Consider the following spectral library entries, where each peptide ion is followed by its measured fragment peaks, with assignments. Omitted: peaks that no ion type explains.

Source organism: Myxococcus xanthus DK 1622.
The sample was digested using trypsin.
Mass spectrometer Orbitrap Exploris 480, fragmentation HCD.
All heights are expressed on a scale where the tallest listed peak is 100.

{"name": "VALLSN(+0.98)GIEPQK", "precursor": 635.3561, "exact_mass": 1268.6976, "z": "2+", "ms2": [[258.146, 3, "y(2)-NH3"], [284.197, 50, "b(3)"], [298.212, 3, "ALL internal"], [314.208, 2, "LLS internal"], [354.215, 2, "y(3)-H2O"], [369.285, 5, "a(4)"], [372.225, 42, "y(3)"], [397.279, 4, "b(4)"], [428.214, 1, "y(8)-H2O 2+"], [437.217, 3, "y(8) 2+"], [483.261, 4, "y(4)-H2O"], [484.760, 3, "y(9)-H2O 2+"], [493.761, 3, "y(9) 2+"], [501.267, 5, "y(4)"], [541.299, 4, "y(10)-H2O 2+"], [550.307, 3, "y(10) 2+"], [614.353, 2, "y(5)"], [626.349, 2, "parent-H2O 2+"], [671.374, 13, "y(6)"], [786.401, 30, "y(7)"], [855.420, 6, "y(8)-H2O"], [873.431, 100, "y(8)"], [986.514, 44, "y(9)"], [1099.603, 15, "y(10)"], [1170.637, 6, "y(11)"]]}
Chance of being right: 99%

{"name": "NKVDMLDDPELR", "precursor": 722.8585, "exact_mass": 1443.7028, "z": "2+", "ms2": [[288.203, 23, "y(2)"], [314.219, 1, "a(3)"], [324.204, 13, "b(3)-H2O"], [325.187, 9, "b(3)-NH3"], [342.214, 47, "b(3)"], [346.142, 2, "VDM internal"], [440.214, 3, "b(4)-NH3"], [457.240, 13, "b(4)"], [459.230, 2, "VDML internal"], [497.273, 3, "y(4)-NH3"], [514.299, 100, "y(4)"], [588.280, 10, "b(5)"], [629.327, 19, "y(5)"], [665.839, 13, "y(11) 2+"], [701.364, 9, "b(6)"], [713.851, 4, "parent-H2O 2+"], [714.346, 24, "parent-NH3 2+"], [744.353, 24, "y(6)"], [816.393, 6, "b(7)"], [857.436, 25, "y(7)"], [914.395, 3, "b(8)-NH3"], [931.419, 24, "b(8)"], [988.479, 29, "y(8)"], [1086.476, 2, "y(9)-NH3"], [1103.504, 97, "y(9)"], [1157.510, 5, "b(10)"], [1202.573, 79, "y(10)"], [1270.599, 2, "b(11)"]]}
Chance of being right: 99%

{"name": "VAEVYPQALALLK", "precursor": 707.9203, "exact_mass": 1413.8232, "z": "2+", "ms2": [[263.139, 7, "VY internal"], [297.156, 5, "PQA internal"], [300.155, 69, "b(3)"], [371.229, 12, "a(4)"], [373.283, 2, "y(3)"], [399.224, 16, "b(4)"], [410.241, 3, "PQAL internal"], [427.281, 18, "y(8) 2+"], [444.317, 5, "y(4)"], [463.219, 12, "AEVY internal"], [481.279, 5, "PQALA internal"], [508.811, 10, "y(9) 2+"], [534.295, 4, "a(5)"], [557.405, 3, "y(5)"], [562.289, 4, "b(5)"], [594.363, 9, "PQALAL internal"], [628.439, 5, "y(6)"], [756.499, 4, "y(7)"], [853.551, 100, "y(8)"], [1016.613, 52, "y(9)"], [1115.682, 17, "y(10)"], [1244.732, 9, "y(11)"], [1315.764, 4, "y(12)"]]}
Chance of being right: 99%